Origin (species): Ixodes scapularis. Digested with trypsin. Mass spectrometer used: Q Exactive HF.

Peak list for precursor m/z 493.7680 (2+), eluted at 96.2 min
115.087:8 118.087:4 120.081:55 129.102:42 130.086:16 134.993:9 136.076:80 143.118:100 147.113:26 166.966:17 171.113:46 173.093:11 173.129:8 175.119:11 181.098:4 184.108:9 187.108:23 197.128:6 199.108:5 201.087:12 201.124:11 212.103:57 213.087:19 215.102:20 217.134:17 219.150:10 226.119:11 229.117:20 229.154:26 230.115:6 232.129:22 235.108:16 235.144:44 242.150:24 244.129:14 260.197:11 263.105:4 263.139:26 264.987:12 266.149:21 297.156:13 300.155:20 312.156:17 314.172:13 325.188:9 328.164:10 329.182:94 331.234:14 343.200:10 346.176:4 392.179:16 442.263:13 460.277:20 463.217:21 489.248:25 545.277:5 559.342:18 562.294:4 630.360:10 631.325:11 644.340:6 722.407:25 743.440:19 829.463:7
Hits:
  AVAATPFPNV (90%)
  AVATAPFPNV (5%)
These differ by one swap of neighbours.
Formula: C46H71N11O13
Theoretical neutral mass: 985.5233 Da
Error: -1.9 ppm
Stretches of unproven order: A1-V2, A4-F7
Interpreted peaks (top candidate): [(118.087, "y1+"), (120.081, "F immonium"), (143.118, "a2+"), (171.113, "b2+"), (215.102, "y2-NH3+"), (226.119, "internal-AAT-H2O"), (232.129, "y2+"), (242.150, "b3+"), (244.129, "internal-AAT"), (312.156, "y3-NH3+"), (328.164, "internal-TPF-H2O"), (329.182, "y3+"), (343.200, "internal-VAAT"), (346.176, "internal-TPF")]